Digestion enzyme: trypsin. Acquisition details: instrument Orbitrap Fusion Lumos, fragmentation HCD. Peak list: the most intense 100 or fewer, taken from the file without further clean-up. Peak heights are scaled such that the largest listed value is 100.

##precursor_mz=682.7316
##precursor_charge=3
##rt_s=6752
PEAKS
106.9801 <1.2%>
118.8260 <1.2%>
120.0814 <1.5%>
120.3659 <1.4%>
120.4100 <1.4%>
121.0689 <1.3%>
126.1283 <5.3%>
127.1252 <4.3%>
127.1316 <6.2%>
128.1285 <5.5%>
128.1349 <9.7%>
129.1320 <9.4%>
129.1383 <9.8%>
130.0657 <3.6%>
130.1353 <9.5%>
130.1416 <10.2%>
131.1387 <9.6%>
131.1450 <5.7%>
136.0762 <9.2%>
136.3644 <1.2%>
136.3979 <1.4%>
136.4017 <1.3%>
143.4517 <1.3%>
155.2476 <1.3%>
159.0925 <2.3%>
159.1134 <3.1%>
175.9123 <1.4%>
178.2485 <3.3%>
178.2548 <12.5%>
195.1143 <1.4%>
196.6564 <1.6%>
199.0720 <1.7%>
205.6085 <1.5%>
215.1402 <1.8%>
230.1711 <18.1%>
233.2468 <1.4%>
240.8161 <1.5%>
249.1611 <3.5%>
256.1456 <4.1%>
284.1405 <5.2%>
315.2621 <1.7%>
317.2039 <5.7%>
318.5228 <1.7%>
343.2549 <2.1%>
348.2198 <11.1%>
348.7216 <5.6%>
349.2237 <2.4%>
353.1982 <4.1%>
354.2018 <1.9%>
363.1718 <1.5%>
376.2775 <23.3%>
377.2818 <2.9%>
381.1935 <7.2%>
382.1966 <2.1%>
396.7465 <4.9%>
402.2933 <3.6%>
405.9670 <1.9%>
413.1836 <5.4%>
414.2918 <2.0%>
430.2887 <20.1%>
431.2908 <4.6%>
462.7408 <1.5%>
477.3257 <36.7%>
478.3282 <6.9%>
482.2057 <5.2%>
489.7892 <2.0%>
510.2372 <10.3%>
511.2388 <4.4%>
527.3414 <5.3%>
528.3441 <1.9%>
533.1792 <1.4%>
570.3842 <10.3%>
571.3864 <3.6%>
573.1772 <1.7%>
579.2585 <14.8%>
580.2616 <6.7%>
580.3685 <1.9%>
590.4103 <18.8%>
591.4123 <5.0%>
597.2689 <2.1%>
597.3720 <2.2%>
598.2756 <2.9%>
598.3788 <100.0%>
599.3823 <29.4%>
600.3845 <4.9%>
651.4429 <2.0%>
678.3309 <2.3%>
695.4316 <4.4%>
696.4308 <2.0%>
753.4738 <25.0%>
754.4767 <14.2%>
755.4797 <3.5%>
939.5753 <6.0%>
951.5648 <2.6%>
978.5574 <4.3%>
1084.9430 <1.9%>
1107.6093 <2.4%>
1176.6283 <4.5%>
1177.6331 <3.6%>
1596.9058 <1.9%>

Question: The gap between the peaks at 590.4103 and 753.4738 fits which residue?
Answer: Between the peaks lies a gap of 163.0635, matching tyrosine (Y), for which the residue mass is 163.0633.

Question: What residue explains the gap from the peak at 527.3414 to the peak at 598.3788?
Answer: Between the peaks lies a gap of 71.0374, matching alanine (A), for which the residue mass is 71.0371.

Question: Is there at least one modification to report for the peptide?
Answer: Yes. Reportable: a TMT 6/10/11-plex tag on the N-terminus and a TMT 6/10/11-plex tag on K14.

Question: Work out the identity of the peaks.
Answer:
376.2775: y(1) +K(+229.16)
477.3257: y(2) +T
590.4103: y(3) +L
753.4738: y(4) +Y
939.5753: y(6) +SV
317.2039: b(1) +(+229.16)-S
430.2887: b(2) +L
527.3414: b(3) +P
598.3788: b(4) +A
695.4316: b(5) +P
978.5574: b(7) +PW
1107.6093: b(8) +E
580.3685: b(4)-H2O
1176.6283: b(9)-H2O
402.2933: a(2)
570.3842: a(4)
195.1143: PP internal
215.1402: LT internal
256.1456: PW-CO internal
284.1405: PW internal
381.1935: PPW internal
413.1836: PWE internal
510.2372: PPWE internal
597.2689: PPWES internal
678.3309: PAPPWE internal
136.0762: immonium Y
159.0925: immonium W
230.1711: tag ion
126.1283: reporter ion
127.1252: reporter ion
127.1316: reporter ion
128.1285: reporter ion
128.1349: reporter ion
129.1320: reporter ion
129.1383: reporter ion
130.1353: reporter ion
130.1416: reporter ion
131.1387: reporter ion
131.1450: reporter ion
377.2818: y(1) iso1
382.1966: PPW internal iso1
431.2908: b(2) iso1
478.3282: y(2) iso1
511.2388: PPWE internal iso1
528.3441: b(3) iso1
571.3864: a(4) iso1
591.4123: y(3) iso1
599.3823: b(4) iso1
600.3845: b(4) iso2
696.4308: b(5) iso1
754.4767: y(4) iso1
755.4797: y(4) iso2
1177.6331: b(9)-H2O iso1

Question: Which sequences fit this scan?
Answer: (+229.16)-SLPAPPWESVYLTK(+229.16) (0.99)

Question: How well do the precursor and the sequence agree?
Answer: Taking 682.7274 as the calculated m/z, the error equals +6.2 ppm.